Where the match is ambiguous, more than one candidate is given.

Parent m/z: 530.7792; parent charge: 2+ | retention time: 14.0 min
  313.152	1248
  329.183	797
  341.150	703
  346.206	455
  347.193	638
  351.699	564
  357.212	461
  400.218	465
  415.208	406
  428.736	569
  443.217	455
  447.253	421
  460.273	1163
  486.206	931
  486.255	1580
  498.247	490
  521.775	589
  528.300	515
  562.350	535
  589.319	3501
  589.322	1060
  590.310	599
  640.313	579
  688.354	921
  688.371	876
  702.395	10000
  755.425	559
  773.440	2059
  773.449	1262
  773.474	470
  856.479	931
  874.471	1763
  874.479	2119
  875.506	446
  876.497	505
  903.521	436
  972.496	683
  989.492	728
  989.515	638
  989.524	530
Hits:
  ADTALELEAK	99%
Modifications: none; Share of listed intensity explained: 62%; Bonds covered: 7 of 9; Specificity: one end was not made by the enzyme
Explained peaks:
347.19,y(3)
460.27,y(4)
589.32,y(5)
702.40,y(6)
351.70,y(6)²⁺
773.44,y(7)
874.48,y(8)
989.52,y(9)
329.18,y(3)-H2O
755.43,y(7)-H2O
856.48,y(8)-H2O
428.74,y(8)-H2O²⁺
972.50,y(9)-NH3
486.26,y(9)-H2O²⁺
341.15,b(4)-H2O
521.78,p-H2O²⁺

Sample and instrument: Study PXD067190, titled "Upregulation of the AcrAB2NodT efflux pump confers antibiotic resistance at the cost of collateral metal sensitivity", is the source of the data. Material from Caulobacter vibrioides was analysed. Sample conditions: material: whole cells (total protein fraction). The proteins underwent trypsin digestion. Acquisition was done on timsTOF Pro.